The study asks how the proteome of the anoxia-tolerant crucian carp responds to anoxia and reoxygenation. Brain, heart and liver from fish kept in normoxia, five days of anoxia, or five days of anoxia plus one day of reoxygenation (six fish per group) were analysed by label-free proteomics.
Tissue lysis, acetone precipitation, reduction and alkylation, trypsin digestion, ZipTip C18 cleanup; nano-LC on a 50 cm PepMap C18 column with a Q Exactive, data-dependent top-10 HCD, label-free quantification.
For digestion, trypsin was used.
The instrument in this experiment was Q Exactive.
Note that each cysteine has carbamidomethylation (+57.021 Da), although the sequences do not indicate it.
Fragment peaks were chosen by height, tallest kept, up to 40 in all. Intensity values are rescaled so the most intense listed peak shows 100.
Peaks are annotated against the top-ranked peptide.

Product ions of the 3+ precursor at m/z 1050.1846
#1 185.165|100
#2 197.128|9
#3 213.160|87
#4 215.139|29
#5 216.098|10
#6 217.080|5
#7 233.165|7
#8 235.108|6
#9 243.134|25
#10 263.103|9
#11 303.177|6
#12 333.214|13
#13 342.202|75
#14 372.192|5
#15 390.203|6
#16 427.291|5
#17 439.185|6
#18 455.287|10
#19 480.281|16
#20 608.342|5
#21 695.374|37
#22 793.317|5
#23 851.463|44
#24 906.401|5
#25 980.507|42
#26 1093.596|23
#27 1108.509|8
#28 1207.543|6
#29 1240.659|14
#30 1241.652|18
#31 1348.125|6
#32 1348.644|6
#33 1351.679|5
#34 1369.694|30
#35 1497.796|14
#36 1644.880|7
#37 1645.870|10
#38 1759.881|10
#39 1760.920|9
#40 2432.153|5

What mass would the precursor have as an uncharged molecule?
From (m/z − 1.00728) × 3 we get 3147.532 Da.

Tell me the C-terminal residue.
Lysine, symbol K.

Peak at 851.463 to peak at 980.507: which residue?
Observed 129.044, residue mass 129.043, matched to glutamate (E).

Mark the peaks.
a2 (185.165), b2 (213.160), IE-CO internal (215.139), SQ internal (216.098), DT internal (217.080), FS internal (235.108), IE internal (243.134), FD internal (263.103), y3 (333.214), b3 (342.202), EIF-H2O internal (372.192), EIF internal (390.203), a4 (427.291), b4 (455.287), y4 (480.281), y5 (608.342), y6 (695.374), y8 (851.463), y9 (980.507), y10 (1093.596), y11 (1240.659), y11 iso1 (1241.652), y12-H2O (1351.679), y12 (1369.694), y13 (1497.796), y14 (1644.880), y14 iso1 (1645.870), y15 (1759.881), y22 (2432.153)

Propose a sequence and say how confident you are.
VIEIFDTDGNGEVDFKEFIEGVSQFSVK [confident]

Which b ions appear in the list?
b2, b3 and b4.

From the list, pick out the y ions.
y3, y4, y5, y6, y8, y9, y10, y11, y12, y13, y14, y15 and y22.

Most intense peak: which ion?
Identity of m/z 185.165: a2 - the first 2 residues (VI), charge 1+, minus CO.

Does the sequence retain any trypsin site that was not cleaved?
The sequence shows 1: after K16.